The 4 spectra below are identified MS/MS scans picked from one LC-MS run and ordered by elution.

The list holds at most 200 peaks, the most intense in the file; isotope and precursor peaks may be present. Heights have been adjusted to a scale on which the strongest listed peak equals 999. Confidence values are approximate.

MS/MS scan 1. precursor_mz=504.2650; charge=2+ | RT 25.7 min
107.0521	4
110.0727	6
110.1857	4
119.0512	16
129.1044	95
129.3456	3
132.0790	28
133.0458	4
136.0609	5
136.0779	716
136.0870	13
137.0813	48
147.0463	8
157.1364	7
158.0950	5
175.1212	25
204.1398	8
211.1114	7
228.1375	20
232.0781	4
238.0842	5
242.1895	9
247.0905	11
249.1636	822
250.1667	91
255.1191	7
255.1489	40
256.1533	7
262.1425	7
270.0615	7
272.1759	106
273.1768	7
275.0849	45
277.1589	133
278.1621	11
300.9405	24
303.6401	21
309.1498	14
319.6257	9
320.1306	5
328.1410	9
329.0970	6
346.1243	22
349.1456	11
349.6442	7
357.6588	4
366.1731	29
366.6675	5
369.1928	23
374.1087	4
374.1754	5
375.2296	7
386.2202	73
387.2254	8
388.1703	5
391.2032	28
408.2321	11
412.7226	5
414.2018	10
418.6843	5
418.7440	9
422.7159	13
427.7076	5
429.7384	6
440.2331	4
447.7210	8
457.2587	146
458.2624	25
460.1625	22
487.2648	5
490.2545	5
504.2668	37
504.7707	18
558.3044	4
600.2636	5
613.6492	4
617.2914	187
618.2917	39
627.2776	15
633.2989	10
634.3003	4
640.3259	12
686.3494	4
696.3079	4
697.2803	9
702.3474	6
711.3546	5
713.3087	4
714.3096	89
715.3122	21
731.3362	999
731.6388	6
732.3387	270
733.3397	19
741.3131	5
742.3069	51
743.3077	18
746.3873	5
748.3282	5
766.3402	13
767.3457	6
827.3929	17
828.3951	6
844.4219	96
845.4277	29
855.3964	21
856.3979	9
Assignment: LKEM(ox)DLKD
Match confidence: 90%
Modified residues: oxidation on M4 | Cleavages seen: 5 of 7
Peak labels:
- b2, 242.1895
- y2, 262.1425
- y3, 375.2296
- y7++, 447.7210
- y4, 490.2545
- b5, 633.2989
- b5 isotope, 634.3003
- b6, 746.3873
- y6-H2O, 748.3282
- y6, 766.3402
- y6 isotope, 767.3457

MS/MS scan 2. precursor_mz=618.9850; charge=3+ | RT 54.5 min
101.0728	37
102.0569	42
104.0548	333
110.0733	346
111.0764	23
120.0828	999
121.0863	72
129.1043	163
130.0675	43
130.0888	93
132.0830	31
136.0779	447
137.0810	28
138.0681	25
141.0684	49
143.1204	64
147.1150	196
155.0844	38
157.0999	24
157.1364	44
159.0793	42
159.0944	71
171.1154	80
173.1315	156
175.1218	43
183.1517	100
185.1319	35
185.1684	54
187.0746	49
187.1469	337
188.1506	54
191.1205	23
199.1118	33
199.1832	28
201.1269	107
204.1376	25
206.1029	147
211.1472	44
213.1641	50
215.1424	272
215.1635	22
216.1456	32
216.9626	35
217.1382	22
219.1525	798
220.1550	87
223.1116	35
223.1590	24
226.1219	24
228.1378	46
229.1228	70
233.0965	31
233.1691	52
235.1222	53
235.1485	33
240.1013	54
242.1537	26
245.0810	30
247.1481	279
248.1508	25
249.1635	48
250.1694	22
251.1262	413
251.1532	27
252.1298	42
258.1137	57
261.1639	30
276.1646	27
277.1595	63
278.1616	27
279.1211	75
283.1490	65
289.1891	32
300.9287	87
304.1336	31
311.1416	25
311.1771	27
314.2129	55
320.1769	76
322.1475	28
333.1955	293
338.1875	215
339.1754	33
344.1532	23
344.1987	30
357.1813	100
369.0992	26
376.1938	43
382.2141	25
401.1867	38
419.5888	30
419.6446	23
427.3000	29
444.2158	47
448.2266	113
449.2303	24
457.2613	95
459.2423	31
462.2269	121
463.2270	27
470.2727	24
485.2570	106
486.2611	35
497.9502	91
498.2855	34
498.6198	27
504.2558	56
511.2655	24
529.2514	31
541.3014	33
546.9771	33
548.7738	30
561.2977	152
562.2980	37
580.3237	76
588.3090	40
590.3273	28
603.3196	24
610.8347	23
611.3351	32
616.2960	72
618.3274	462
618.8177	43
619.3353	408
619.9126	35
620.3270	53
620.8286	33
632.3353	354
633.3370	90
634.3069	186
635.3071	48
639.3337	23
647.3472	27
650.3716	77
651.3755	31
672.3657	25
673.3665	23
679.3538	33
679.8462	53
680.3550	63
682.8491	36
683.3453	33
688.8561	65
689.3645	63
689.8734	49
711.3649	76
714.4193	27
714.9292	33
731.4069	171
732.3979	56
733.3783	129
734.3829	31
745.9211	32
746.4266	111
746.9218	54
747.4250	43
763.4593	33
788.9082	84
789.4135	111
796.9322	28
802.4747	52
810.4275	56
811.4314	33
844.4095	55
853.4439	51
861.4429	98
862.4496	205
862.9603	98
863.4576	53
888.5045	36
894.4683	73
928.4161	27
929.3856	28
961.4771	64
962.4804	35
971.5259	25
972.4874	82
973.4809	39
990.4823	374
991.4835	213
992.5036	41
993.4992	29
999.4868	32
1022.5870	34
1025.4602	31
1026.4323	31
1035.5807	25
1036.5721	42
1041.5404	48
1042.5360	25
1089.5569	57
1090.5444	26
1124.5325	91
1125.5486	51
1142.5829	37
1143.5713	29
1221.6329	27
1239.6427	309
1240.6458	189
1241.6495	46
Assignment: MFSLHPTFYVAVEGEK
Match confidence: 99%
Modified residues: none | Cleavages seen: 12 of 15
Peak labels:
- immonium E, 102.0569
- immonium M, 104.0548
- immonium H, 110.0733
- immonium H isotope, 111.0764
- immonium F, 120.0828
- immonium F isotope, 121.0863
- y1-H2O, 129.1043
- y2-NH3++, 130.0675
- y1-NH3, 130.0888
- immonium Y, 136.0779
- immonium Y isotope, 137.0810
- VA-CO internal, 143.1204
- y1, 147.1150
- EG-CO internal, 159.0793
- VA internal, 171.1154
- SL-CO internal, 173.1315
- EG internal, 187.0746
- PT internal, 199.1118
- SL internal, 201.1269
- LH-CO internal, 223.1590
- VE internal, 229.1228
- HP internal, 235.1222
- a2, 251.1262
- LH internal, 251.1532
- a2 isotope, 252.1298
- b2, 279.1211
- FY-CO internal, 283.1490
- FY internal, 311.1416
- SLH-H2O internal, 320.1769
- SLH internal, 338.1875
- b6++, 357.1813
- y4-H2O, 444.2158
- y4, 462.2269
- y4 isotope, 463.2270
- FSLH internal, 485.2570
- FSLH internal isotope, 486.2611
- TFYV internal, 511.2655
- y5, 561.2977
- y5 isotope, 562.2980
- a5, 588.3090
- b5, 616.2960
- y6, 632.3353
- y6 isotope, 633.3370
- PTFYVA internal, 679.3538
- y12-H2O++, 679.8462
- y12++, 688.8561
- y7, 731.4069
- y14++, 788.9082
- y14++ isotope, 789.4135
- y15-H2O++, 853.4439
- y15++, 862.4496
- y8, 894.4683
- b8, 961.4771
- b8 isotope, 962.4804
- y9, 1041.5404
- y9 isotope, 1042.5360
- b9, 1124.5325
- y10, 1142.5829
- y11-H2O, 1221.6329
- y11, 1239.6427
- y11 isotope, 1240.6458
- y11 2nd isotope, 1241.6495
Probable co-eluting peptide: FVEQVWDWK/2 at m/z 618.82, with b2 247.1481, y2 333.1955, b3 376.1938, y3 448.2266, b4 504.2558, b5 603.3196, y4 634.3069, y5 733.3783, y6 861.4429, y7 990.4823, y8 1089.5569

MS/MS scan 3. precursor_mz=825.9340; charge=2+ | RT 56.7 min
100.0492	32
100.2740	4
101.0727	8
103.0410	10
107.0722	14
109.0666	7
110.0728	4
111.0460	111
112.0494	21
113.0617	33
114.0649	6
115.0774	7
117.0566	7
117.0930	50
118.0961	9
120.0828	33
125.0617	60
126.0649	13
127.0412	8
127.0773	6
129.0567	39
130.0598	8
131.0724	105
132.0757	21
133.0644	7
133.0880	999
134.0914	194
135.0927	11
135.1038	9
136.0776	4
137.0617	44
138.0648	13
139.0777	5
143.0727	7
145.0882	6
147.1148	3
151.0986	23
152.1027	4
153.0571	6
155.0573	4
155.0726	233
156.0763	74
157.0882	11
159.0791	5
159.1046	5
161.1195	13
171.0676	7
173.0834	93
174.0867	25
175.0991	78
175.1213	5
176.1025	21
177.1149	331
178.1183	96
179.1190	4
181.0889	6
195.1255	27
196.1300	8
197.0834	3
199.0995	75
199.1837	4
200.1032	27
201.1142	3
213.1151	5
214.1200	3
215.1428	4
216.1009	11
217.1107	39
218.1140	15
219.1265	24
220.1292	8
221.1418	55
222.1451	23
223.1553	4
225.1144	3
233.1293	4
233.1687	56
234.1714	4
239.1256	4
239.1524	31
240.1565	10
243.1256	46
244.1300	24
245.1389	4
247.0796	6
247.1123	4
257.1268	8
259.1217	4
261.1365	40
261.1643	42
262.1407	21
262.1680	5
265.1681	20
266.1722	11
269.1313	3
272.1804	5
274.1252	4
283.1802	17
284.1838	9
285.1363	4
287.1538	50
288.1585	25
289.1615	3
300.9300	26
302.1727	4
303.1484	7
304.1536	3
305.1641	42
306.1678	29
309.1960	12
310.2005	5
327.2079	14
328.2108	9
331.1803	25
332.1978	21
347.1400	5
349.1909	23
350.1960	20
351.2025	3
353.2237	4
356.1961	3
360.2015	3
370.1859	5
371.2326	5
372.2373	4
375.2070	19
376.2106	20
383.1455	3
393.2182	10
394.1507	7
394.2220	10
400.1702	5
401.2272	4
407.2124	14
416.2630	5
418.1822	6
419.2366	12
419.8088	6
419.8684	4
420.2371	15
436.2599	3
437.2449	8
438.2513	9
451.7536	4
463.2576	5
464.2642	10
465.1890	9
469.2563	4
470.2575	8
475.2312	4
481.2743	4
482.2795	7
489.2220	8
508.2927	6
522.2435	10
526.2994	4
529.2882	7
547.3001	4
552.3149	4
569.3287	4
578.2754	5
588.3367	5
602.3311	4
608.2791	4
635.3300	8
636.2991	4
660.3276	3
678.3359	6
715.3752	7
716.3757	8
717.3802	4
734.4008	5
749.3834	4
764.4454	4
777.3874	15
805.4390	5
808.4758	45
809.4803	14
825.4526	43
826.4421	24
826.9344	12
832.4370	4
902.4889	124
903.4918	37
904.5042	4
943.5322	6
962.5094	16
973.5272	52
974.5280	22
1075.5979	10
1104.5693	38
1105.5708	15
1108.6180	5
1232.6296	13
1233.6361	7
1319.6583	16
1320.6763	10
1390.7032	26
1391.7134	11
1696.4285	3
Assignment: FIASQMAPAVLDTMR
Match confidence: 90%
Modified residues: none | Cleavages seen: 12 of 14
Peak labels:
- immonium Q, 101.0727
- immonium F, 120.0828
- y1, 175.1213
- a2, 233.1687
- a2 isotope, 234.1714
- b2, 261.1643
- b2 isotope, 262.1680
- b3, 332.1978
- b4-H2O, 401.2272
- y3, 407.2124
- b4, 419.2366
- y4, 522.2435
- b5-H2O, 529.2882
- b5, 547.3001
- y5, 635.3300
- b6, 678.3359
- y6, 734.4008
- y7, 805.4390
- y8, 902.4889
- y8 isotope, 903.4918
- y9, 973.5272
- y9 isotope, 974.5280
- y10, 1104.5693
- y10 isotope, 1105.5708
- y11, 1232.6296
- y11 isotope, 1233.6361
- y12, 1319.6583
- y13, 1390.7032
- y13 isotope, 1391.7134

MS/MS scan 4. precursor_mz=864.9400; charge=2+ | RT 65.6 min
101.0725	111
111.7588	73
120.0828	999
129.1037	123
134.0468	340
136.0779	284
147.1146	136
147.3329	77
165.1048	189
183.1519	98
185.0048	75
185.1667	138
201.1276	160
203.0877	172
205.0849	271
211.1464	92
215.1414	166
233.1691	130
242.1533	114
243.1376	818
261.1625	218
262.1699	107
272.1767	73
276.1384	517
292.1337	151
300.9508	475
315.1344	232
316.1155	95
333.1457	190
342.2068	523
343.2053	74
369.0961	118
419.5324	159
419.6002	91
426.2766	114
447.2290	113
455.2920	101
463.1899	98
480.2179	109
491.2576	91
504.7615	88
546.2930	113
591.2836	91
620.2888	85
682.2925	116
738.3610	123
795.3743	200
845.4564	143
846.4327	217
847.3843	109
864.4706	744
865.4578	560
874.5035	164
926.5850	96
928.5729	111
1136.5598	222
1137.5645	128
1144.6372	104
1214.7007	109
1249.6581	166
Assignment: IEVIGFGEYQIFQAD
Match confidence: 99%
Modified residues: none | Cleavages seen: 8 of 14
Peak labels:
- immonium Q, 101.0725
- immonium F, 120.0828
- y1, 134.0468
- immonium Y, 136.0779
- y2, 205.0849
- a2, 215.1414
- IF-CO internal, 233.1691
- QI internal, 242.1533
- b2, 243.1376
- IF internal, 261.1625
- FQ internal, 276.1384
- YQ internal, 292.1337
- y3-H2O, 315.1344
- y3-NH3, 316.1155
- y3, 333.1457
- b3, 342.2068
- b4, 455.2920
- y4-NH3, 463.1899
- y4, 480.2179
- b8, 845.4564
- b11, 1249.6581

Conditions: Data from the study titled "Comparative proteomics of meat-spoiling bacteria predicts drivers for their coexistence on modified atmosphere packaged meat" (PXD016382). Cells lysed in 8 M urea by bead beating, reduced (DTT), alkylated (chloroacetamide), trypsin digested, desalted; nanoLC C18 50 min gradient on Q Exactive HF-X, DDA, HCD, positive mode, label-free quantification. Sample details: material: bacterial cells; medium: meat simulation medium; time: exponential growth phase. The proteins were cleaved with trypsin. Acquired on Q Exactive HF-X with HCD.